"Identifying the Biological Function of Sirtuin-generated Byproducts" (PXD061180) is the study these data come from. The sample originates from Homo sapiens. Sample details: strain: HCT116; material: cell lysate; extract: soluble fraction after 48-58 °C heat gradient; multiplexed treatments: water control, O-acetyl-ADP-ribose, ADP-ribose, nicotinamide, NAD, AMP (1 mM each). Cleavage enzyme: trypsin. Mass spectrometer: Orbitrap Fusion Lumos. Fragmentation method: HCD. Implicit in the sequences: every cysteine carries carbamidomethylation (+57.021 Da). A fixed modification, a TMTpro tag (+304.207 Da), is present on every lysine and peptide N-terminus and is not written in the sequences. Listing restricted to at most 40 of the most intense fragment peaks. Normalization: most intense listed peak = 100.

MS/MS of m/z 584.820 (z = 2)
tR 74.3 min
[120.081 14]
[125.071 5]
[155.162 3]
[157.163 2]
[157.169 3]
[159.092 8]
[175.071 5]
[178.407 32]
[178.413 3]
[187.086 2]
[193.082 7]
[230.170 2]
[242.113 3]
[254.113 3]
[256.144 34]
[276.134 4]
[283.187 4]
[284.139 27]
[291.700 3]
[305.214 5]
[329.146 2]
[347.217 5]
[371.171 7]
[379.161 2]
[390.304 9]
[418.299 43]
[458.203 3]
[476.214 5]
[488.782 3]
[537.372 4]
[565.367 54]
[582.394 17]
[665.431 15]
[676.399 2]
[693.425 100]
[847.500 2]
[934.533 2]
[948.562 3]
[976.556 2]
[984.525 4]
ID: LFQPWSS (prob. 98%)
Mods: only the fixed ones
Monoisotopic mass: 1167.6249 Da
Share of listed intensity explained: 78%
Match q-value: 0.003
Species: Homo sapiens
Peptide ends: one end was not made by the enzyme
Order not shown by the fragments: none
Labelled peaks: 193.082 is y2, 379.161 is y3, 476.214 is y4, 418.299 is b1, 565.367 is b2, 693.425 is b3, 976.556 is b5, 175.071 is y2-H2O, 458.203 is y4-H2O, 676.399 is b3-NH3, 390.304 is a1, 537.372 is a2, 665.431 is a3, 948.562 is a5, 256.144 is internal PW-CO, 276.134 is internal FQ, 284.139 is internal PW, 371.171 is internal PWS, 120.081 is Imm-F, 159.092 is Imm-W, 305.214 is whole tag